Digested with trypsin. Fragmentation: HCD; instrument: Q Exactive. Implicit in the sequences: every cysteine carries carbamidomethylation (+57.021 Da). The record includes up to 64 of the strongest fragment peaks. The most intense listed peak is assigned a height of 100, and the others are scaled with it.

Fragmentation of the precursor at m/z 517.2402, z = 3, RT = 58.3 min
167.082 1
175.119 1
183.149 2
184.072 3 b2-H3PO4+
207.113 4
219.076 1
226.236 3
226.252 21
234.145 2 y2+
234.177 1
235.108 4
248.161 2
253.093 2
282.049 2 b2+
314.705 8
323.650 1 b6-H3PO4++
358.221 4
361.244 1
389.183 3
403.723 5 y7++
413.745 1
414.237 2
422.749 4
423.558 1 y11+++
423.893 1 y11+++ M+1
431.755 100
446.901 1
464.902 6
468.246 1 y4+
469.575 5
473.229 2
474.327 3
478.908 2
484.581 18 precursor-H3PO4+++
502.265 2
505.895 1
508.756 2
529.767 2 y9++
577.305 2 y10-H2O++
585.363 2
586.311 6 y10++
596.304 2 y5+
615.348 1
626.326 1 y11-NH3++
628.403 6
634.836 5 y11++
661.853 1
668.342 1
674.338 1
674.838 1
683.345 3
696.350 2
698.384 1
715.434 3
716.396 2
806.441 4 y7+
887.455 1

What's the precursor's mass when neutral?
Mass (neutral) 1548.699 Da, computed as (m/z − 1.00728) × 3.

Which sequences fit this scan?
{"NS[Phospho]PIDHPLQSFSK": "99%"}